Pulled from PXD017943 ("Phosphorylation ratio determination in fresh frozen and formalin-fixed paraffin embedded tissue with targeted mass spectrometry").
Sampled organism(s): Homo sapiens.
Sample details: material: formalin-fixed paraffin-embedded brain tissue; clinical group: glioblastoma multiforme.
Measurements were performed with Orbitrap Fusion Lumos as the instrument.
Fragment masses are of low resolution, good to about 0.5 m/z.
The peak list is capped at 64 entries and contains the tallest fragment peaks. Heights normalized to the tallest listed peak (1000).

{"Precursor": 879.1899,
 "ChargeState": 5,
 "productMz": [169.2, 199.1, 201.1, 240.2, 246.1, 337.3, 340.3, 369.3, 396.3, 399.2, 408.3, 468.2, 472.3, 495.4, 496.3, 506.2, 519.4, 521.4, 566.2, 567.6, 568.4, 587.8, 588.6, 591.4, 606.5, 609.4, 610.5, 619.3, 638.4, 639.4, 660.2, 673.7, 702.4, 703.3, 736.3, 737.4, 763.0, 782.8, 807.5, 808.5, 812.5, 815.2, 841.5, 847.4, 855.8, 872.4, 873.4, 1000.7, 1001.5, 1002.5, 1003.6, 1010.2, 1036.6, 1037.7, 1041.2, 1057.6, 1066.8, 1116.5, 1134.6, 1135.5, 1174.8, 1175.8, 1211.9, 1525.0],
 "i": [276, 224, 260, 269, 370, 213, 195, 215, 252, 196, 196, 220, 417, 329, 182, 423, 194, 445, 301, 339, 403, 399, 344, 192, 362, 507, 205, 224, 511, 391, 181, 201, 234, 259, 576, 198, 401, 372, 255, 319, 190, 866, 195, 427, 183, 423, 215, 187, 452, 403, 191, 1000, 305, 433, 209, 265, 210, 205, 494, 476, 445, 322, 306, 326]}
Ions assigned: no ion series assigned
Matches: no confident match